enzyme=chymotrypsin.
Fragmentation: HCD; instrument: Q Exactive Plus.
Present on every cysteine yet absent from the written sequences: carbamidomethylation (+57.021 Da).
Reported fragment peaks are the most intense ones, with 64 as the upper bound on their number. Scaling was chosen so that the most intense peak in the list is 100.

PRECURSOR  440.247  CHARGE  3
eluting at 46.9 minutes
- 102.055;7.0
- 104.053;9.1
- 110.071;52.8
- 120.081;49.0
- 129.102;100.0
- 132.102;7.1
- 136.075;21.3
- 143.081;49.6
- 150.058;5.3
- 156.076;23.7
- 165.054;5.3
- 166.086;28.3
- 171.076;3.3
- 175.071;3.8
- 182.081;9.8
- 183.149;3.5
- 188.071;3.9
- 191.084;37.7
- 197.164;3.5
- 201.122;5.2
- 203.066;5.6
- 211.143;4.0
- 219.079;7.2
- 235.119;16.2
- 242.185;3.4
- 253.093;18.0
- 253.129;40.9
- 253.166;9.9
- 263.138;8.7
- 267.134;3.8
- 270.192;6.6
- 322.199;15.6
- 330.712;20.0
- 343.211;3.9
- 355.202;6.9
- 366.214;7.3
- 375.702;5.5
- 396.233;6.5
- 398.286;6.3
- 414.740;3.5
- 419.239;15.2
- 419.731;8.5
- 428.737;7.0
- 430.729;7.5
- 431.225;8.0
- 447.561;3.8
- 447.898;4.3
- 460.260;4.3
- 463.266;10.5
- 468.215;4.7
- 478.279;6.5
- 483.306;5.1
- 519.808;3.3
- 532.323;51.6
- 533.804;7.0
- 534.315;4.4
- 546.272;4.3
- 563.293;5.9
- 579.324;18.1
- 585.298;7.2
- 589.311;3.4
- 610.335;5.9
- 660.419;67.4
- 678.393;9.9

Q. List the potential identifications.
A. HDSKIKFPLPH
Certainty: near certain, 99%

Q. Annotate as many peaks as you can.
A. y1 (156.076), y2 (253.129), y3 (366.214), y4 (463.266), y5 (610.335), b2 (253.093), b4 (468.215), b6²⁺ (355.202), b7²⁺ (428.737), b9²⁺ (533.804), y2-H2O (235.119), b5-H2O (563.293), b7-H2O²⁺ (419.731), imm H (110.071), imm F (120.081)